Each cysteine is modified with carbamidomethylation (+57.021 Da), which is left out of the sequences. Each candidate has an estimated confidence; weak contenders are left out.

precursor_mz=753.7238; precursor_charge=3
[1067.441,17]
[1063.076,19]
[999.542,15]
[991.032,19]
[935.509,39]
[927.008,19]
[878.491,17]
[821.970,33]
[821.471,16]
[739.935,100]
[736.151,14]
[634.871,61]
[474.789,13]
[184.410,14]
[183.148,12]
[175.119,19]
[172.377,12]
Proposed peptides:
1. M[Oxidation]NQNNYPIPSREEILGVLR (confidence 0.90)
Modifications: oxidation on M1 | Calculated monoisotopic mass: 2258.1478 Da | Precursor mass error: +0.8 ppm | Share of listed intensity explained: 69% | Bond coverage: 7 of 18 | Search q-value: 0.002 | Protein: Ribonuclease R (rnr, Q1LLK5) | Organism: Cupriavidus metallidurans | Measured neutral mass: 2258.150 Da | Residues whose order the peaks leave open: M1-N2, P7-I8, P9-L18
Interpreted peaks: y1 175.119; y11++ 634.871; y13++ 739.935; y14++ 821.471; y15++ 878.491; y16-NH3++ 927.008; y16++ 935.509; y17-NH3++ 991.032; y17++ 999.542

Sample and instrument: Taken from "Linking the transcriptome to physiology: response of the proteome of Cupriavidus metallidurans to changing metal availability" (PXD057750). Source organism: Cupriavidus metallidurans CH34. Sample conditions: medium: Tris-buffered mineral salt medium with sodium gluconate. The proteins were cleaved with trypsin. Measured on Orbitrap Exploris 480 (HCD).